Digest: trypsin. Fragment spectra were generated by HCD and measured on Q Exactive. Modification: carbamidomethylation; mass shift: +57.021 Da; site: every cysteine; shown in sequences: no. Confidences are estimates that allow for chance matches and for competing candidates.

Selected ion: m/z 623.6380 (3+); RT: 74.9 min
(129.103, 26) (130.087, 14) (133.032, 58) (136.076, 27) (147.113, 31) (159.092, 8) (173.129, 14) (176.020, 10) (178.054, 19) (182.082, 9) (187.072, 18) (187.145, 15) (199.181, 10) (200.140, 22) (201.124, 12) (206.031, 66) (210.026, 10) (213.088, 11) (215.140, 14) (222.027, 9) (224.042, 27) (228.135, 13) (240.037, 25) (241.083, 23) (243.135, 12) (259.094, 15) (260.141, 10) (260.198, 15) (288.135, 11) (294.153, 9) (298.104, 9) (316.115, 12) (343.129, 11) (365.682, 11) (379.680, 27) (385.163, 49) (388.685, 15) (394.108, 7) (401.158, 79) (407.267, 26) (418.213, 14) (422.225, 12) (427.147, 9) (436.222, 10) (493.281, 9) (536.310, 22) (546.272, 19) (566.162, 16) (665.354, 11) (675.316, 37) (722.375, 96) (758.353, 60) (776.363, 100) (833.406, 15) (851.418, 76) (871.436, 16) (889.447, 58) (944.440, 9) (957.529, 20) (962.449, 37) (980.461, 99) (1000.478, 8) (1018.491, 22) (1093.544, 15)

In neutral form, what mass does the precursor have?
Computed: 1867.892 Da. Method: (m/z − 1.00728) × 3.

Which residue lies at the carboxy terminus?
K, lysine.

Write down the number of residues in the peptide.
Number of residues: 16.

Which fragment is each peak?
* 147.113 = y1 +K
* 260.198 = y2 +L
* 407.267 = y3 +F
* 536.310 = y4 +E
* 665.354 = y5 +E
* 722.375 = y6 +G
* 851.418 = y7 +E
* 980.461 = y8 +E
* 1093.544 = y9 +I
* 418.213 = b4
* 546.272 = b5 +Q
* 675.316 = b6 +E
* 776.363 = b7 +T
* 388.685 = b7++
* 889.447 = b8 +I
* 1018.491 = b9 +E
* 129.103 = y1-H2O
* 130.087 = y1-NH3
* 833.406 = y7-H2O
* 962.449 = y8-H2O
* 758.353 = b7-H2O
* 379.680 = b7-H2O++
* 871.436 = b8-H2O
* 436.222 = b8-H2O++
* 1000.478 = b9-H2O
* 187.072 = int(EG)
* 187.145 = int(TI-CO)
* 215.140 = int(TI)
* 241.083 = int(EE-H2O)
* 243.135 = int(IE)
* 259.094 = int(EE)
* 298.104 = int(EEG-H2O)
* 316.115 = int(EEG)

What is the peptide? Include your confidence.
KGTMQETIEEGEEFLK
Conf.: 0.99

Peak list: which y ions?
y1, y2, y3, y4, y5, y6, y7, y8 and y9.